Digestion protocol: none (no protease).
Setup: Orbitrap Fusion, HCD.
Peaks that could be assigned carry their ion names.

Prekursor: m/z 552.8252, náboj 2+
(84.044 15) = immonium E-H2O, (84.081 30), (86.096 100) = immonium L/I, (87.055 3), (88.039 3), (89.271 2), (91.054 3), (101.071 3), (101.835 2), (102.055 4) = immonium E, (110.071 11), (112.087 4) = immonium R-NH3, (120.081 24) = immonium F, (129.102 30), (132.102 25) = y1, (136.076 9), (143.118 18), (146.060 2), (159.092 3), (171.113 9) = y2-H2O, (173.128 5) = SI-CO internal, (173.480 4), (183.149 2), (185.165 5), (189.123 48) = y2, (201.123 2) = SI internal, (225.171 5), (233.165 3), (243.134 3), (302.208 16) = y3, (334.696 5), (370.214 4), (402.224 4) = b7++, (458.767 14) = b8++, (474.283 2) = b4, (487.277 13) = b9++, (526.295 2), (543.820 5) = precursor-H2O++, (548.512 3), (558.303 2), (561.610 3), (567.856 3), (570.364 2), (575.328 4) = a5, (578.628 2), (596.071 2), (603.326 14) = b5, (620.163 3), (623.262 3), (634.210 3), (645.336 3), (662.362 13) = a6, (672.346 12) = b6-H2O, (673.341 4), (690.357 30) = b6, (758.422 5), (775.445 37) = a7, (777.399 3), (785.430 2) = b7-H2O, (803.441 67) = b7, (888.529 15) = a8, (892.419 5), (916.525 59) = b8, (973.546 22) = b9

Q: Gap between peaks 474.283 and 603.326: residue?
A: The residue mass of glutamate (E) is 129.043, which matches the gap of 129.043.

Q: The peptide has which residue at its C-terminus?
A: Leucine or isoleucine (L/I)

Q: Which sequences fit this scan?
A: RLFGESILGL
Confidence: 99%
Also possible: -

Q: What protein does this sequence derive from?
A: Homeobox protein cut-like 2 (CUX2, O14529), residues 1068 to 1077.

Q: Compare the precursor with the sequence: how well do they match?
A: That is an error of +1.8 ppm, since the calculated m/z is 552.8242.